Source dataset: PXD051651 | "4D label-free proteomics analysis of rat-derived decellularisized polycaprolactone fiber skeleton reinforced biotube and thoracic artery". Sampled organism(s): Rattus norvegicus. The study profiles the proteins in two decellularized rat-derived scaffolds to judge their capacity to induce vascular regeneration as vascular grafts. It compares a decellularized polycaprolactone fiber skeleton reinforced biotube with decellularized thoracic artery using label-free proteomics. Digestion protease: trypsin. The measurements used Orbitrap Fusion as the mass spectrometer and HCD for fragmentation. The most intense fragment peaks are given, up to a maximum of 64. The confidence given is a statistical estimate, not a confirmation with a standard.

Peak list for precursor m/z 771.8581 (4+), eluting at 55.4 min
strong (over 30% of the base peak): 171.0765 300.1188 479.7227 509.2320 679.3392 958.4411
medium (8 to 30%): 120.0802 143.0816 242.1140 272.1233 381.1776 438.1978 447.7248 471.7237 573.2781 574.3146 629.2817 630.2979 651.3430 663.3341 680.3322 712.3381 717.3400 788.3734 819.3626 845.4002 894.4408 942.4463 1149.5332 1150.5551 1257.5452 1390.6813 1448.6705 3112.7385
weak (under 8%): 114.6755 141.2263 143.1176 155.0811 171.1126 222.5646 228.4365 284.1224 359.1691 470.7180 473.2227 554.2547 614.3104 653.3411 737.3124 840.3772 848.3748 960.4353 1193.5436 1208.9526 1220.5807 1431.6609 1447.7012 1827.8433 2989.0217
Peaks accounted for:
ion	m/z
y5	573.2781
y6 +G	630.2979
y7 +S	717.3400
y7^2+	359.1691
y8 +A	788.3734
y9 +G	845.4002
y10 +P[Oxidation]	958.4411
y10^2+	479.7227
y13 +P[Oxidation]GE	1257.5452
y13^2+	629.2817
y17^2+	819.3626
b2 +GL	171.1126
b8	679.3392
b15	1390.6813
b16 +G	1447.7012
b20	1827.8433
y10-CH4SO	894.4408
y10-CH4SO^2+	447.7248
y10-H2O^2+	470.7180
y31-H2O^2+	1448.6705
a2	143.1176
a8	651.3430
P[Oxidation]G-CO internal	143.0816
GP internal	155.0811
P[Oxidation]G internal	171.0765
P[Oxidation]GA internal	242.1140
PGE internal	284.1224
GEP[Oxidation] internal	300.1188
P[Oxidation]GPP[Oxidation] internal	381.1776
P[Oxidation]GPP[Oxidation]G internal	438.1978
P[Oxidation]GPP[Oxidation]GA internal	509.2320
immonium F	120.0802
Call: GLP[Oxidation]GPP[Oxidation]GAPGPQGFQGPPGEP[Oxidation]GEP[Oxidation]GASGPM[Oxidation]GPR (0.30) / another sequence or form (0.70)